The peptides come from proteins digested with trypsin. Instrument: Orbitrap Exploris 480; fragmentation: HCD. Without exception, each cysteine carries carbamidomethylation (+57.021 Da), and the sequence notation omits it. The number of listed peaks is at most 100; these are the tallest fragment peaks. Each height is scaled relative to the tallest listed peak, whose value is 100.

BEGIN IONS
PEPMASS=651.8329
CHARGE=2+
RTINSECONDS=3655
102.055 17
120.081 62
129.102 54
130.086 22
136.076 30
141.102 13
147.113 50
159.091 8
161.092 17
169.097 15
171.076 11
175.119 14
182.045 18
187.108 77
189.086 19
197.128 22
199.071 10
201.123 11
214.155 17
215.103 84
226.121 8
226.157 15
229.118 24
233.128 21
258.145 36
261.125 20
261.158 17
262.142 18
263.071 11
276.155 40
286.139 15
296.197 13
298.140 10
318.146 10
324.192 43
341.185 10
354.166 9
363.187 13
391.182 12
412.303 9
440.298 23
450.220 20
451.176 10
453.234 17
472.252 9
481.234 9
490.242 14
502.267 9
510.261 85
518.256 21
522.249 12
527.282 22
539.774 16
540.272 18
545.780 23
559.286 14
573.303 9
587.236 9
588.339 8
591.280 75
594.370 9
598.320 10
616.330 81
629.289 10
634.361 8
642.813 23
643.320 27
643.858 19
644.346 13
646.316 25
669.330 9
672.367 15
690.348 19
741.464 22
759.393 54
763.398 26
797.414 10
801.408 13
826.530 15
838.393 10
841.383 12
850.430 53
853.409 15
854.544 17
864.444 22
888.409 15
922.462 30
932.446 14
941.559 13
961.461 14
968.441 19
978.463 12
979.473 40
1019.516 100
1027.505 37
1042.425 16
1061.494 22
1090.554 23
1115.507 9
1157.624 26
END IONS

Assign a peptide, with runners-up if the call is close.
[-17.0265]-QIVESFPKDEK, probability 99%

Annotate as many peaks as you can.
imm(E) (102.055), imm(F) (120.081), y1-H2O (129.102), y1-NH3 (130.086), y1 (147.113), a2 (197.128), y2-H2O (258.145), y2 (276.155), a3 (296.197), b3 (324.192), int. PKD (341.185), y3 (391.182), b4 (453.234), y8-H2O++ (481.234), y8++ (490.242), y9++ (539.774), b5 (540.272), y5-H2O (598.320), y5 (616.330), parent-NH3++ (643.320), b6-H2O (669.330), y6 (763.398), y7 (850.430), y8-H2O (961.461), y8 (979.473), b9 (1027.505)
Likely also present: RALVPGFISTDK, charge 2, m/z 652.37; its peaks: y2 (262.142), y3 (363.187), b4 (440.298), y4 (450.220), b6 (594.370), y8 (864.444), b9 (941.559), b11 (1157.624)